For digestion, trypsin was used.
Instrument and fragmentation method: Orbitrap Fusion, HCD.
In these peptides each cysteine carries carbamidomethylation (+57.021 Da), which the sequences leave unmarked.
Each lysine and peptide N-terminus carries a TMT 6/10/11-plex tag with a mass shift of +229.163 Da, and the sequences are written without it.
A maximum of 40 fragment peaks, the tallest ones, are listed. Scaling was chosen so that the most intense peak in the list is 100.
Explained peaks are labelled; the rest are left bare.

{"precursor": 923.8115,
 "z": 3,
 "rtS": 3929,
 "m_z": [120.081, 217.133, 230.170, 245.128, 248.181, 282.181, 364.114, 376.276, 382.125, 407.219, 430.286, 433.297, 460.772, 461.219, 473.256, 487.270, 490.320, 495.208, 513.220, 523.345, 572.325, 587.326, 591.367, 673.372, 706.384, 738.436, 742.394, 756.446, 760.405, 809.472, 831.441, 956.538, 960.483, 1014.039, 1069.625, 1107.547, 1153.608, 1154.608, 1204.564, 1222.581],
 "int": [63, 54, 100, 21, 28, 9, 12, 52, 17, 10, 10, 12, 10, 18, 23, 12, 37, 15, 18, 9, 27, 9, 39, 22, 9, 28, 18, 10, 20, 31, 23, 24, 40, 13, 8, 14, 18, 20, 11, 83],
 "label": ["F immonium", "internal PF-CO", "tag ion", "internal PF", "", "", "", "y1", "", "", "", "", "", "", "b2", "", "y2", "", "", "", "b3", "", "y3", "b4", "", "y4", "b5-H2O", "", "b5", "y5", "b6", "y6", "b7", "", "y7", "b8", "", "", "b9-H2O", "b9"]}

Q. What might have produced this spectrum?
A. QDVTSAEFDPFFSLFAFTNK
Match confidence: 99%

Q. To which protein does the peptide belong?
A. Elongator complex protein 2 (Elp2, Q496Z0), residues 642 to 661.

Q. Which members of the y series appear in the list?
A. y1, y2, y3, y4, y5, y6 and y7.